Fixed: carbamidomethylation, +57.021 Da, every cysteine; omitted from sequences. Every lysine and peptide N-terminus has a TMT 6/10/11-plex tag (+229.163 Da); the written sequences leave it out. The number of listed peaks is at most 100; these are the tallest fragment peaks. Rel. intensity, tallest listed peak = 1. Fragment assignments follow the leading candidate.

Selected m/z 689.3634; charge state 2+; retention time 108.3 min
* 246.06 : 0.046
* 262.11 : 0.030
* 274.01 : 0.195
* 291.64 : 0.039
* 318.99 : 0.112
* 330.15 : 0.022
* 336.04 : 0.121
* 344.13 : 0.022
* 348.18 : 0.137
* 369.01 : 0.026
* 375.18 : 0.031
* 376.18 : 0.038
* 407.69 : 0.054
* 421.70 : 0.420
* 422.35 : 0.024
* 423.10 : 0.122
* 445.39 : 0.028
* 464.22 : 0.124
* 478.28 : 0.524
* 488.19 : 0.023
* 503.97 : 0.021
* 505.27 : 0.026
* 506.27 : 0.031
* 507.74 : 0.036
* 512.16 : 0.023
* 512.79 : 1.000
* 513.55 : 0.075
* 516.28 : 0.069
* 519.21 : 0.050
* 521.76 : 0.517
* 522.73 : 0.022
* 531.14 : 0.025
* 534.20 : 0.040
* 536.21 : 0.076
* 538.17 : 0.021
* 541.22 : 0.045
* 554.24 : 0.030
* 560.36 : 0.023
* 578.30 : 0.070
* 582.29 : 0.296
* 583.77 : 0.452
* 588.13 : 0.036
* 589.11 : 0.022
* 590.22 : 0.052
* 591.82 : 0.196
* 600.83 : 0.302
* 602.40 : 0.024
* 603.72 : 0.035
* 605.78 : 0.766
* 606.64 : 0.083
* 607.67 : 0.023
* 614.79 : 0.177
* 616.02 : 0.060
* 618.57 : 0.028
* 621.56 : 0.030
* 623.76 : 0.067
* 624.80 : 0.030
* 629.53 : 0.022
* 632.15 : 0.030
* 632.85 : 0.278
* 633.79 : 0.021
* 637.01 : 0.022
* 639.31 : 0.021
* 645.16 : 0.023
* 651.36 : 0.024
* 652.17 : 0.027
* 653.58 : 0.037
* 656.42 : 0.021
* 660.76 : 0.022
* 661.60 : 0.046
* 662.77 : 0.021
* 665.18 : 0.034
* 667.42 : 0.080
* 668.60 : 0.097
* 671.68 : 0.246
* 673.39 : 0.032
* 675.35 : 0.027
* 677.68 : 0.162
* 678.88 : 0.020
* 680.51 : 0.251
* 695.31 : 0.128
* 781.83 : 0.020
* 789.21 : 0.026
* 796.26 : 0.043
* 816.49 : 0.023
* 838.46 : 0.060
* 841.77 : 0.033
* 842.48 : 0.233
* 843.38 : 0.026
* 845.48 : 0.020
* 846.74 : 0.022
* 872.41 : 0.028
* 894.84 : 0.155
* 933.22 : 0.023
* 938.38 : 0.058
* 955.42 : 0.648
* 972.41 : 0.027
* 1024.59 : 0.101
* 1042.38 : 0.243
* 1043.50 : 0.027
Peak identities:
y2 +WM 336.04
y3 +S 423.10
y4 +I 536.21
y6 +IF 796.26
b1 +N 344.13
b3 +TH 582.29
b4 +I 695.31
b4^2 348.18
b5 +F 842.48
b5^2 421.70
b6 +I 955.42
b6^2 478.28
b7 +S 1042.38
b7^2 521.76
b8^2 +W 614.79
y2-NH3 318.99
b7-H2O 1024.59
a3 554.24
precursor-H2O^2 680.51
b5+i 843.38
b7+i 1043.50
Rank 1: NTHIFISWM [99%]
Chemical formula: C62[13C]4H97N14[15N]O15S; Calculated mass: 1376.7114 Da; Precursor mass error: +0.6 ppm; Backbone bonds with an ion: 7 of 8; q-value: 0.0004; Source protein: ADP/ATP translocase 2 (Slc25a5, P51881); Organism: Mus musculus; Precursor neutral mass: 1376.712 Da; Order not shown by the fragments: T2-H3

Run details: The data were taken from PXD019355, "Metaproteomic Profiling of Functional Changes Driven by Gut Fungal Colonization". The biological material was derived from Mus musculus. Recorded for this sample: material: jejunal tissue. The proteins had been digested by trypsin. Instrument used: Orbitrap Fusion Lumos. Fragmentation used: CID. MS2 resolution: low (0.5 m/z tolerance).